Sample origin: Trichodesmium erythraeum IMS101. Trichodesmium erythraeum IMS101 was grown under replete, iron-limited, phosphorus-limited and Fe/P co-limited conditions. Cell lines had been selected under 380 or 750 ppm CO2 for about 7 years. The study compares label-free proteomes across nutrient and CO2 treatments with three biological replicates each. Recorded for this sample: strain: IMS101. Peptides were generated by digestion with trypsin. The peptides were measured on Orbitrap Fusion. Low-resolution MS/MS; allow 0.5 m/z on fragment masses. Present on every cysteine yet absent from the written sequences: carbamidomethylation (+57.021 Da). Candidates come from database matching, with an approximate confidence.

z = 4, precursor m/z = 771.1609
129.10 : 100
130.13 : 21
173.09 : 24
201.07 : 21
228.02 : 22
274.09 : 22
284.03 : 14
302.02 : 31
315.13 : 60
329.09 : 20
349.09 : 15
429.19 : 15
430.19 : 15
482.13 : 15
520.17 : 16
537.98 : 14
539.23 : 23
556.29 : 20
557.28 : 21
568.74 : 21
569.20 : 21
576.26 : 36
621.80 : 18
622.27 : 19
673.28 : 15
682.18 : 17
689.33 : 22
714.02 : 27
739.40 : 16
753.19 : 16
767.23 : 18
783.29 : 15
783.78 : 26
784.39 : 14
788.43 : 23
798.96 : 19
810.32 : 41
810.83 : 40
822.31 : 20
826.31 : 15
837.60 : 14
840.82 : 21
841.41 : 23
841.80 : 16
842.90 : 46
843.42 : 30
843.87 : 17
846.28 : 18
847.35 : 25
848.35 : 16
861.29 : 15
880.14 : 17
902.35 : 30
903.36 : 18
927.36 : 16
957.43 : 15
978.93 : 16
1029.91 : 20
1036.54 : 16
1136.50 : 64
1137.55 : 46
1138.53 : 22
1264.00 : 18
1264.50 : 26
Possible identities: {"KVTVQPGDTVTFKN[Deamidated]GMLQPHNVIFNPAK": 0.60, "KVTVQ[Deamidated]PGDTVTFKNGMLQPHNVIFNPAK": 0.10, "other": 0.30}
Annotated peaks, assuming the first: y1-H2O = 129.10, y2-NH3 = 201.07, b2 = 228.02, y3 = 315.13, b3 = 329.09, y4 = 429.19, y9^2+ = 520.17, b5-NH3 = 539.23, b5 = 556.29, y10^2+ = 568.74, y5 = 576.26, y6 = 689.33, y20^3+ = 753.19, y14^2+ = 783.29, y7 = 788.43, y22^3+ = 810.32, y15^2+ = 841.41, y23^3+ = 842.90, y8 = 902.35, y8 isotope = 903.36, y17^2+ = 978.93, y10 = 1136.50, y10 isotope = 1137.55, y11 = 1264.50